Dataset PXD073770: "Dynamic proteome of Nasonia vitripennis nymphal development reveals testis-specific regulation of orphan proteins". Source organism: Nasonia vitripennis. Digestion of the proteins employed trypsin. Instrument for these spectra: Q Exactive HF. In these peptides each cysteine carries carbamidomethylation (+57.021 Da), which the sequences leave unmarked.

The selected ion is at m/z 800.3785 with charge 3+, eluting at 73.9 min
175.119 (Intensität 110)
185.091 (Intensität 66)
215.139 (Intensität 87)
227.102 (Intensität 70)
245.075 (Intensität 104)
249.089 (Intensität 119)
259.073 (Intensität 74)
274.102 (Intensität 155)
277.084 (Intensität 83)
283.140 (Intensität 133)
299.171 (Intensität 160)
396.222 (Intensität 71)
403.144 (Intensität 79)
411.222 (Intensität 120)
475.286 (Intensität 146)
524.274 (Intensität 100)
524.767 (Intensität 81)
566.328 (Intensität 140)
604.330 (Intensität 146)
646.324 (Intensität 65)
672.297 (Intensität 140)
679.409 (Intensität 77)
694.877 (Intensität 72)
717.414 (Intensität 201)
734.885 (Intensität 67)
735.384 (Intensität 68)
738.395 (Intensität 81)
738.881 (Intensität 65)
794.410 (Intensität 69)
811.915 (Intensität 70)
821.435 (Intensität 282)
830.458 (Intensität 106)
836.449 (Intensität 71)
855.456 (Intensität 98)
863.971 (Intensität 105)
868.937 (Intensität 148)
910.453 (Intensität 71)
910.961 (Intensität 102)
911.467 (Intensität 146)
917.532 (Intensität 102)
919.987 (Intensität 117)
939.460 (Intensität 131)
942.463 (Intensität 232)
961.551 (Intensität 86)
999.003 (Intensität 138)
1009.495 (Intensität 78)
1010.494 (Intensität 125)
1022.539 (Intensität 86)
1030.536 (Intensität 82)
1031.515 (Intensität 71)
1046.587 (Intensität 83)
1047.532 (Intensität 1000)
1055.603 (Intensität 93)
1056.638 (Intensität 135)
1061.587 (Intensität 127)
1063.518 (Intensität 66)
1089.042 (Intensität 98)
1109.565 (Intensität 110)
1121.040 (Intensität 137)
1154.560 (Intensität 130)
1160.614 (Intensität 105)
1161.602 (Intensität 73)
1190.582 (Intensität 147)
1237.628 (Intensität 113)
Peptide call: SADELM[Oxidation]NFSRGEESLLESQIK (very likely, 90%)
Mass error: -7.7 ppm; Explained intensity: 25%; Species: Nasonia vitripennis
Fragment annotation:
175.119 (Intensität 110) "unknown"
185.091 (Intensität 66) "unknown"
215.139 (Intensität 87) "unknown"
227.102 (Intensität 70) "unknown"
245.075 (Intensität 104) "unknown"
249.089 (Intensität 119) "unknown"
259.073 (Intensität 74) "unknown"
274.102 (Intensität 155) "b3"
277.084 (Intensität 83) "unknown"
283.140 (Intensität 133) "unknown"
299.171 (Intensität 160) "unknown"
396.222 (Intensität 71) "unknown"
403.144 (Intensität 79) "b4"
411.222 (Intensität 120) "unknown"
475.286 (Intensität 146) "y4"
524.274 (Intensität 100) "unknown"
524.767 (Intensität 81) "unknown"
566.328 (Intensität 140) "unknown"
604.330 (Intensität 146) "y5"
646.324 (Intensität 65) "unknown"
672.297 (Intensität 140) "unknown"
679.409 (Intensität 77) "unknown"
694.877 (Intensität 72) "y12++"
717.414 (Intensität 201) "y6"
734.885 (Intensität 67) "unknown"
735.384 (Intensität 68) "unknown"
738.395 (Intensität 81) "y13++"
738.881 (Intensität 65) "unknown"
794.410 (Intensität 69) "unknown"
811.915 (Intensität 70) "y14++"
821.435 (Intensität 282) "unknown"
830.458 (Intensität 106) "unknown"
836.449 (Intensität 71) "unknown"
855.456 (Intensität 98) "unknown"
863.971 (Intensität 105) "unknown"
868.937 (Intensität 148) "y15++"
910.453 (Intensität 71) "unknown"
910.961 (Intensität 102) "unknown"
911.467 (Intensität 146) "unknown"
917.532 (Intensität 102) "y8"
919.987 (Intensität 117) "unknown"
939.460 (Intensität 131) "unknown"
942.463 (Intensität 232) "y16++"
961.551 (Intensität 86) "unknown"
999.003 (Intensität 138) "y17++"
1009.495 (Intensität 78) "unknown"
1010.494 (Intensität 125) "unknown"
1022.539 (Intensität 86) "unknown"
1030.536 (Intensität 82) "unknown"
1031.515 (Intensität 71) "unknown"
1046.587 (Intensität 83) "y9"
1047.532 (Intensität 1000) "unknown"
1055.603 (Intensität 93) "unknown"
1056.638 (Intensität 135) "unknown"
1061.587 (Intensität 127) "unknown"
1063.518 (Intensität 66) "y18++"
1089.042 (Intensität 98) "y19-CH4SO++"
1109.565 (Intensität 110) "unknown"
1121.040 (Intensität 137) "y19++"
1154.560 (Intensität 130) "unknown"
1160.614 (Intensität 105) "unknown"
1161.602 (Intensität 73) "unknown"
1190.582 (Intensität 147) "unknown"
1237.628 (Intensität 113) "unknown"
Further peaks fit a co-eluting peptide: M[Oxidation]EPGQLPGLLGQIPEPNANHLR (3+), giving y1 175.12, b2 277.08, b6 672.30, y7 821.44, b9 939.46, y9 1047.53, b11 1109.57, y10 1160.61, b12 1237.63